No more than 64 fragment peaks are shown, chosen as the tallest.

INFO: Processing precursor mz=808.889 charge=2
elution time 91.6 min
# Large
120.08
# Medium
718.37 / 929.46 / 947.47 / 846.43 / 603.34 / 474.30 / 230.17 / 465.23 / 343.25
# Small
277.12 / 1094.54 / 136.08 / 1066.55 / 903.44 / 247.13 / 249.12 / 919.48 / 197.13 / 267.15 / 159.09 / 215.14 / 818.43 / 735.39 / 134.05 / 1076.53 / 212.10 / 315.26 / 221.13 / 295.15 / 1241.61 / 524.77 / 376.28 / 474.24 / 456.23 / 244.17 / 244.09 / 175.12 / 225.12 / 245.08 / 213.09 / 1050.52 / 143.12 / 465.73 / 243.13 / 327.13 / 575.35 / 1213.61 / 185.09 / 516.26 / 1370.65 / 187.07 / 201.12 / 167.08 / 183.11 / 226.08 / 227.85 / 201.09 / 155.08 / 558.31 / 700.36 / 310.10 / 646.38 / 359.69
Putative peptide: [TMT6plex]-IMEDQTFFELD - secure, 99%
Modifications: a TMT 6/10/11-plex tag on the N-terminus
Formula: C70[13C]4H110N13[15N]O24S
Calculated mass: 1615.7643 Da
Backbone bonds with an ion: 10 of 10
From protein: Pyruvate dehydrogenase E1 component subunit beta, mitochondrial (Pdhb, Q7K5K3)
Protein positions: 305-315
Termini: one end was not made by the enzyme
Residues whose order the peaks leave open: none
Annotated peaks:
m/z 120.08: imm F
m/z 134.05: y(1)
m/z 215.14: internal EL-CO
m/z 221.13: internal TF-CO
m/z 225.12: internal EL-H2O
m/z 230.17: cleaved tag
m/z 243.13: internal EL
m/z 244.09: internal DQ
m/z 245.08: internal ED
m/z 247.13: y(2)
m/z 249.12: internal TF
m/z 267.15: internal FF-CO
m/z 277.12: internal FE
m/z 295.15: internal FF
m/z 315.26: a(1)
m/z 343.25: b(1)
m/z 474.30: b(2)
m/z 575.35: a(3)
m/z 603.34: b(3)
m/z 700.36: b(4)-H2O
m/z 718.37: b(4)
m/z 818.43: a(5)
m/z 846.43: b(5)
m/z 919.48: a(6)
m/z 929.46: b(6)-H2O
m/z 947.47: b(6)
m/z 1066.55: a(7)
m/z 1076.53: b(7)-H2O
m/z 1094.54: b(7)
m/z 1213.61: a(8)
m/z 1241.61: b(8)
m/z 1370.65: b(9)

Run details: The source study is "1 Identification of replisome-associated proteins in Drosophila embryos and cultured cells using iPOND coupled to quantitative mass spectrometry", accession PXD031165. The origin of the sample is Drosophila melanogaster. iPOND (isolation of proteins on nascent DNA) coupled to TMT quantitative proteomics was used to identify replication fork-associated proteins in post-MZT Drosophila embryos and cultured S2 cells. EdU pulse-labelled samples were compared with thymidine chase controls across biological replicates multiplexed in one TMT experiment per system. The sample: extract: iPOND streptavidin pull-down of EdU-labelled nascent chromatin; multiplexed conditions: EdU pulse and thymidine chase replicates. Proteins were subjected to digestion with trypsin. Fragmentation by HCD.